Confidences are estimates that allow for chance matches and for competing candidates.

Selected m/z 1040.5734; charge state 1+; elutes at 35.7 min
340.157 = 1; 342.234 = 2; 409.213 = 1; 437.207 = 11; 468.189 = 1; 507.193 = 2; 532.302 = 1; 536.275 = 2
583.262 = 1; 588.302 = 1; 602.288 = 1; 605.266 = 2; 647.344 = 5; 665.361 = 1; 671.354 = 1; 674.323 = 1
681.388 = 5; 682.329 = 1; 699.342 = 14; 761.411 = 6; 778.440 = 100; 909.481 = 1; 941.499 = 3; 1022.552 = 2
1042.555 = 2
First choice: VYPPGGQPLL
P(correct): 99%
Other possibilities: none
Formula: C50H77N11O13
Calculated mass: 1039.5702 Da
Precursor error: -3.9 ppm
Bond coverage: 5 of 9
Residues whose order the peaks leave open: P4-Q7, P8-L9
Assignments:
340.157	internal-PGGQ
342.234	y_3
437.207	internal-PPGGQ
671.354	a_7
681.388	y_7
699.342	b_7
761.411	y_8-NH3
778.440	y_8
909.481	b_9
941.499	y_9
1022.552	p-H2O

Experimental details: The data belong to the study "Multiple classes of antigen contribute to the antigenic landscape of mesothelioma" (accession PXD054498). The sample originates from Homo sapiens. The sample: material: pleural effusion cells; clinical group: epithelioid malignant pleural mesothelioma; extract: HLA class I peptides (W6/32 immunoprecipitation). These are peptides measured without any protease digest. Instrument | Bruker Daltonics timsTOF series.